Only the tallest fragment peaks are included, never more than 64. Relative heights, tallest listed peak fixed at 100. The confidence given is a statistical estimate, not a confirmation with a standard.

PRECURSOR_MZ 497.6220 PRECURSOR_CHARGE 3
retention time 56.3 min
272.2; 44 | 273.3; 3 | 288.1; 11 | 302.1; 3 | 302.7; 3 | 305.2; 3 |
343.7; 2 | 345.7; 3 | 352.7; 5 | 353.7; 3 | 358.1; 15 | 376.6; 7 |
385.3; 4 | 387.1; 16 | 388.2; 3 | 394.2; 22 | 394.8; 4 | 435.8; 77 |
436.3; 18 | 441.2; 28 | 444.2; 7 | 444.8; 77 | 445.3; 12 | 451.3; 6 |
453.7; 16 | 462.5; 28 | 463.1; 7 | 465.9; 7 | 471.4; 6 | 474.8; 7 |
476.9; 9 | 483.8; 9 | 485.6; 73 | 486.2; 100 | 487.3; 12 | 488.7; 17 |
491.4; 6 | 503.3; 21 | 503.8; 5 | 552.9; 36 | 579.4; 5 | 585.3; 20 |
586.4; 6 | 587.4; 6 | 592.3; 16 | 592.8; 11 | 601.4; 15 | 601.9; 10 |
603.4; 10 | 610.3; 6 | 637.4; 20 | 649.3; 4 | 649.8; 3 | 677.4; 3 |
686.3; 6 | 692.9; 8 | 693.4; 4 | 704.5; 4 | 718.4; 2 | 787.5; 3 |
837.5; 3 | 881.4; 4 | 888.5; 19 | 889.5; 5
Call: [TMTpro]-QGITTTVVDPR (near certain, 99%)
Mods: a TMTpro tag on the N-terminus; Molecular formula: C58[13C]7H112N16[15N]2O21; Theoretical neutral mass: 1489.8425 Da; Bond coverage: 7 of 10; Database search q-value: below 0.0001; Species: Streptomyces formicae; Order not shown by the fragments: Q1-I3, P10-R11
Fragment assignments: 486.2 -> y4, 444.8 -> y8^2, 435.8 -> y8-H2O^2, 272.2 -> y2, 552.9 -> b8^2, 394.2 -> y7^2 or b5-H2O^2, 503.3 -> b7^2, 585.3 -> y5, 888.5 -> y8, 387.1 -> y3, 453.7 -> b6^2, 601.4 -> b9-H2O^2, 487.3 -> y4+i, 603.4 -> b3, 686.3 -> y6, 704.5 -> b4, 388.2 -> y3+i, 343.7 -> y6^2

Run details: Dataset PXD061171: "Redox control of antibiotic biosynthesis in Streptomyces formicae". The biological material was derived from Streptomyces formicae. Protease used: trypsin. Acquisition: CID on Orbitrap Eclipse. Low-resolution MS/MS; allow 0.5 m/z on fragment masses.